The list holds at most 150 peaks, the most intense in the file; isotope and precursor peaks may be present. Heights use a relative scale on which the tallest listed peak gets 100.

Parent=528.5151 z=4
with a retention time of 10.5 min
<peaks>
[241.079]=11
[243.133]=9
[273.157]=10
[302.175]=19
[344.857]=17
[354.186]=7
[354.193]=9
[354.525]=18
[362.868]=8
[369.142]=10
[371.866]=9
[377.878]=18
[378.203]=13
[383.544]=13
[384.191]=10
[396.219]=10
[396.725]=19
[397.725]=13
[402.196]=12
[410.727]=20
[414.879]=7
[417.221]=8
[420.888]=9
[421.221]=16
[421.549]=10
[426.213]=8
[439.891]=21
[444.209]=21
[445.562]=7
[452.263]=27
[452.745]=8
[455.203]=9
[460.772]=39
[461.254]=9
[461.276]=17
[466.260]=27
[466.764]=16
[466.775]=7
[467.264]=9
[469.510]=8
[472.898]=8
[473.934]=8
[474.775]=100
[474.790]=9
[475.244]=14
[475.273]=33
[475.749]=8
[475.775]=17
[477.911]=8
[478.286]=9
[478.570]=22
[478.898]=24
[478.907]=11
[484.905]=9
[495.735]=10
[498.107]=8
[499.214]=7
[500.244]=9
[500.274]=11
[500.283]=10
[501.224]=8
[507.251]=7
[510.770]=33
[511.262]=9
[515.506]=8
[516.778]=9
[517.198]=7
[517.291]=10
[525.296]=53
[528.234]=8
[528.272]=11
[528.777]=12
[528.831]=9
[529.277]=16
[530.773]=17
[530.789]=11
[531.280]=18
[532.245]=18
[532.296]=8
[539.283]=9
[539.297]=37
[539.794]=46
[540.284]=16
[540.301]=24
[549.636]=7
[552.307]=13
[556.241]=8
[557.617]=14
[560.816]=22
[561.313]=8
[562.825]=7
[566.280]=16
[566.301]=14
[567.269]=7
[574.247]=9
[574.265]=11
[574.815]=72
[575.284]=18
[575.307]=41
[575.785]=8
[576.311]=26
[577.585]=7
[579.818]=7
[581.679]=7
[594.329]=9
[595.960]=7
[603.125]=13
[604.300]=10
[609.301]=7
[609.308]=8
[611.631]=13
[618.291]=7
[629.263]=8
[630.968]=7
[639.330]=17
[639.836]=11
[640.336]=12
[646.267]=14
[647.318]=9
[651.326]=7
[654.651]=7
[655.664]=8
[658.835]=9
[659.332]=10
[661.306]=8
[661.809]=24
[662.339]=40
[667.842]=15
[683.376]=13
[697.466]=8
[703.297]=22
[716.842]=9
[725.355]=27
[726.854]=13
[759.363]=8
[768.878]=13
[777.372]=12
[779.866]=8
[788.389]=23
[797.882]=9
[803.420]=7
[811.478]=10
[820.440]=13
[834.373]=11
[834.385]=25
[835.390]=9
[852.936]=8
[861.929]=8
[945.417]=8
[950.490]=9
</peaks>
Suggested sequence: KGLLQRDHEAEGDSGKEEL (highly likely, 90%)
Elemental formula: C87H143N27O34 | Theoretical neutral mass: 2110.0291 Da | Mass error: +1.0 ppm | Share of listed intensity explained: 39% | Bond coverage: 8 of 18 | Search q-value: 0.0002 | Protein match: Endoplasmic reticulum resident protein 27 (Erp27, Q9D8U3) | Position in protein: 254-272 | Organism: Mus musculus | Precursor neutral mass: 2110.031 Da
Identified fragments: 243.133 (y(2)-H2O), 273.157 (int(SGK)), 383.544 (b(10)(3+)), 444.209 (int(GKEE)), 445.562 (b(12)(3+)), 466.260 (b(8)-NH3(2+)), 466.764 (b(8)-NH3(2+) iso1), 467.264 (b(8)-NH3(2+) iso2), 474.775 (b(8)(2+)), 475.273 (b(8)(2+) iso1), 475.775 (b(8)(2+) iso2), 500.274 (y(4)-H2O), 530.773 (b(9)-NH3(2+)), 531.280 (b(9)-NH3(2+) iso1), 539.297 (b(9)(2+)), 539.794 (b(9)(2+) iso1), 540.301 (b(9)(2+) iso2), 566.301 (b(10)-NH3(2+)), 574.815 (b(10)(2+)), 575.307 (y(5)), 576.311 (y(5) iso1), 639.330 (b(11)(2+)), 639.836 (b(11)(2+) iso1), 640.336 (b(11)(2+) iso2), 658.835 (b(12)-H2O(2+)), 659.332 (b(12)-NH3(2+)), 662.339 (y(6)), 667.842 (b(12)(2+)), 716.842 (b(13)-NH3(2+)), 725.355 (b(13)(2+)), 759.363 (y(7)-H2O), 768.878 (b(14)(2+)), 777.372 (y(7)), 788.389 (b(15)-H2O(2+)), 811.478 (b(7)), 834.385 (y(8)), 835.390 (y(8) iso1), 852.936 (b(16)-NH3(2+)), 945.417 (y(9)-H2O)

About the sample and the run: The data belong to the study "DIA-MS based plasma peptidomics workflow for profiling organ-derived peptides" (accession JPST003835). The sample analysed here came from Mus musculus. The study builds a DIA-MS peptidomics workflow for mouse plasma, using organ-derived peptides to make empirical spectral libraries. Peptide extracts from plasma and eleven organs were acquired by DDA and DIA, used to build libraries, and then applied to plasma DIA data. Conditions of this sample: material: pancreas; extract: endogenous peptide extract. The analysis was done without digesting the sample with a protease. Source instrument: timsTOF HT.